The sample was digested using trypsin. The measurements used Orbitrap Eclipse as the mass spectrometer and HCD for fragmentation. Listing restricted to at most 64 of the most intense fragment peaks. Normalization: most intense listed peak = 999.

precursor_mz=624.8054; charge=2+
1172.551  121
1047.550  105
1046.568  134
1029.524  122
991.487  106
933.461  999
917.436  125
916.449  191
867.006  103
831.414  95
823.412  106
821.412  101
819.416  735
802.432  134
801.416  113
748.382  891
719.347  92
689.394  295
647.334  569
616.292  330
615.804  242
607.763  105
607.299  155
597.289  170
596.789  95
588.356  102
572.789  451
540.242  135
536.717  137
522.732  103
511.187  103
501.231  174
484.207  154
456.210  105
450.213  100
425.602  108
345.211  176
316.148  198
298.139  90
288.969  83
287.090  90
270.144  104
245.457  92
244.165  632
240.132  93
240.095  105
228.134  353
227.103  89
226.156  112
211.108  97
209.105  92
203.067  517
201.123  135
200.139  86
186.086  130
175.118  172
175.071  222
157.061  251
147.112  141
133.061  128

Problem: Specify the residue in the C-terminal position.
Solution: The residue is lysine (K).

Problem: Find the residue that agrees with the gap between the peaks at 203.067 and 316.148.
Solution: The two peaks differ by 113.081; this matches leucine or isoleucine (L/I), residue mass 113.084.

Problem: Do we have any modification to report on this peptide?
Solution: None.

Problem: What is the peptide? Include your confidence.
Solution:
  SDLNATTNSTPK (prob. 99%)

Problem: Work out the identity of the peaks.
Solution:
- 147.112: y1
- 244.165: y2
- 345.211: y3
- 647.334: y6
- 748.382: y7
- 819.416: y8
- 933.461: y9
- 203.067: b2
- 316.148: b3
- 501.231: b5
- 226.156: y2-H2O
- 801.416: y8-H2O
- 916.449: y9-NH3
- 1029.524: y10-NH3
- 298.139: b3-H2O
- 484.207: b5-NH3
- 175.071: a2
- 615.804: parent-H2O++
- 616.292: parent-NH3++
- 186.086: NA internal
- 200.139: LN-CO internal
- 228.134: LN internal

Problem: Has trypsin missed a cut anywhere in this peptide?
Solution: Zero missed sites.

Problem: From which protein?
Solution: Jupiter microtubule associated homolog 2 isoform X2 (Jpt2, A0A8C2MYN5), residues 125 to 136 (other genes whose proteins hold it: 1).